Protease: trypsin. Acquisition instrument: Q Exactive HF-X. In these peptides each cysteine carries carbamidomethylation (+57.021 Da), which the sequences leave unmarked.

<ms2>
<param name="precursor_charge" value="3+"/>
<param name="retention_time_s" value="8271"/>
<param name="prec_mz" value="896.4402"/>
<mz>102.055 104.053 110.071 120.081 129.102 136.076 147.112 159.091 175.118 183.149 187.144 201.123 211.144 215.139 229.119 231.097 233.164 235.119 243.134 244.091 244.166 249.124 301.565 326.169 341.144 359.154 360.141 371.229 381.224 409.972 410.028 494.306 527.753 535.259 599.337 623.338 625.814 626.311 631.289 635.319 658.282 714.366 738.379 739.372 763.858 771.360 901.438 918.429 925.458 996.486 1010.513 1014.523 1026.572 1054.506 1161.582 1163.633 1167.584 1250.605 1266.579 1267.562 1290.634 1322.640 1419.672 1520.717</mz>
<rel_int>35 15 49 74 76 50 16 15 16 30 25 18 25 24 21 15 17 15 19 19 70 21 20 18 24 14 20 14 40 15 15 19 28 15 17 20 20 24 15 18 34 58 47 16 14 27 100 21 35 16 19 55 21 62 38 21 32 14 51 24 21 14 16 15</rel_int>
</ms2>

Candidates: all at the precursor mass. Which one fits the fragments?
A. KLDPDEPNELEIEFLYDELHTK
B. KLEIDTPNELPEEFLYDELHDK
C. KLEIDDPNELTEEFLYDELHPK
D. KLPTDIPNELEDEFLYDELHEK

Final answer: C, KLEIDDPNELTEEFLYDELHPK.

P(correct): 99%
Fragment ions:
mz,ion
102.055,imm. E
110.071,imm. H
120.081,imm. F
129.102,y1-H2O
136.076,imm. Y
147.112,y1
187.144,LT-CO internal
201.123,ID-CO internal
215.139,LT internal
229.119,ID internal
231.097,TE internal
235.119,HP internal
243.134,LE internal
244.091,NE internal
244.166,y2
341.144,PNE internal
360.141,TEE internal
371.229,b3
381.224,y3
494.306,y4
527.753,b9^2+
599.337,b5
625.814,b11-H2O^2+
626.311,b11-NH3^2+
714.366,b6
738.379,y6
763.858,b13^2+
901.438,y7
925.458,b8
1014.523,y8
1054.506,b9
1161.582,y9
1167.584,b10
1250.605,b11-H2O
1290.634,y10
1419.672,y11
1520.717,y12